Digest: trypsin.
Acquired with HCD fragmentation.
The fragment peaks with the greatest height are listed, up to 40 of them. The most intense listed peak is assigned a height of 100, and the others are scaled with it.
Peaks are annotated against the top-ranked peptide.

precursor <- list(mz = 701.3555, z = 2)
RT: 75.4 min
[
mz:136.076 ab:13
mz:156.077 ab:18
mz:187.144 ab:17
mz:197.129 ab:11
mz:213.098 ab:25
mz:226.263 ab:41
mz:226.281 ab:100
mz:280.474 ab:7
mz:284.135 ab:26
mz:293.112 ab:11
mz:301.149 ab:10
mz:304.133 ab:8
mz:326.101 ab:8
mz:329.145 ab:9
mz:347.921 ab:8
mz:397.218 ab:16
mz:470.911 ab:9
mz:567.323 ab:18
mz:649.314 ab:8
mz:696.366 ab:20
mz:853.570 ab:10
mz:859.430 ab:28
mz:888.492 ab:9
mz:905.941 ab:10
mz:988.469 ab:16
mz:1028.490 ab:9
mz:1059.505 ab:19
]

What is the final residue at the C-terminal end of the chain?
Histidine (H)

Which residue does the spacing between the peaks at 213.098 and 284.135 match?
Difference 71.037, in line with alanine (A) (residue mass 71.037).

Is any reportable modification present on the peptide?
No, none.

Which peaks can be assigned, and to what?
156.077 y1; 213.098 y2; 284.135 y3; 397.218 y4; 567.323 y6; 696.366 y7; 859.430 y8; 988.469 y9; 1059.505 y10; 197.129 b2-H2O; 187.144 a2; 293.112 int EY; 301.149 int TQA; 329.145 int QAE; 136.076 imm(Y)

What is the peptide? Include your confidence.
- LTQAEYEGLIAGH | almost certain

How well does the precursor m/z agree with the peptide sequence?
+2.0 ppm, based on a calculated m/z of 701.3541.

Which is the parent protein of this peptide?
5-methyltetrahydropteroyltriglutamate--homocysteine methyltransferase (Q39586, Chlamydomonas reinhardtii), residues 466 to 478 (other genes whose proteins hold it: 1).

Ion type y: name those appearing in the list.
y1, y2, y3, y4, y6, y7, y8, y9 and y10.